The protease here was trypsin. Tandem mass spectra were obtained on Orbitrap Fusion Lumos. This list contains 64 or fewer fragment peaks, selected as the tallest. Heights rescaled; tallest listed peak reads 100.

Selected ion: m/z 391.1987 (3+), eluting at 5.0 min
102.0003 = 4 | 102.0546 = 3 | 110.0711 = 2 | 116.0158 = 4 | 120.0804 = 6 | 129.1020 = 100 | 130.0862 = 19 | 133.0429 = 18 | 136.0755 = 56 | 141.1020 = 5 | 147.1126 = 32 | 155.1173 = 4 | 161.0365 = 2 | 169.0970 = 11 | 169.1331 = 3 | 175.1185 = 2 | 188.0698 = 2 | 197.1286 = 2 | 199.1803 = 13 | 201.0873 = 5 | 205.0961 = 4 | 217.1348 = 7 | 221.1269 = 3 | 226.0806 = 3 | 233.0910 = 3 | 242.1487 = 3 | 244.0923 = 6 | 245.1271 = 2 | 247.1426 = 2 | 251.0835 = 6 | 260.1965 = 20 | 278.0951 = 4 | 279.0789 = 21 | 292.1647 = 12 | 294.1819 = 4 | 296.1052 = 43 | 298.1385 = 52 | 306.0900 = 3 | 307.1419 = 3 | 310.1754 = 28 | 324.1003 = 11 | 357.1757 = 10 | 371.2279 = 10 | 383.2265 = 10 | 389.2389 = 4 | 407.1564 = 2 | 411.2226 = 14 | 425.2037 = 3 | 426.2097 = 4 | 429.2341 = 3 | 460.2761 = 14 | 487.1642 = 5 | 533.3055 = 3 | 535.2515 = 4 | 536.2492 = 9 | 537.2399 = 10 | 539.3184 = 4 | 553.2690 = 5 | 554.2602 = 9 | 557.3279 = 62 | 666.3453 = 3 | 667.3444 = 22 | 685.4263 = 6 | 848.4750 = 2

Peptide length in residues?
Residue count: 9.

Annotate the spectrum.
147.11: y(1)+
260.20: y(2)+
389.24: y(3)+
460.28: y(4)+
557.33: y(5)+
685.43: y(6)+
324.10: b(2)+
487.16: b(3)+
129.10: y(1)-H2O+
130.09: y(1)-NH3+
371.23: y(3)-H2O+
539.32: y(5)-H2O+
306.09: b(2)-H2O+
133.04: a(1)+
296.11: a(2)+
141.10: internal PA-CO
169.10: internal PA
201.09: internal AE
292.16: internal YK
298.14: internal PAE
411.22: internal PAEI
102.05: imm. E
136.08: imm. Y

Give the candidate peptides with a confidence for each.
C(cam)YYKPAEIK - 99%

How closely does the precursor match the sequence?
Using the theoretical m/z of 391.1987, one obtains an error of -0.1 ppm.

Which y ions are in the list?
y1, y2, y3, y4, y5 and y6.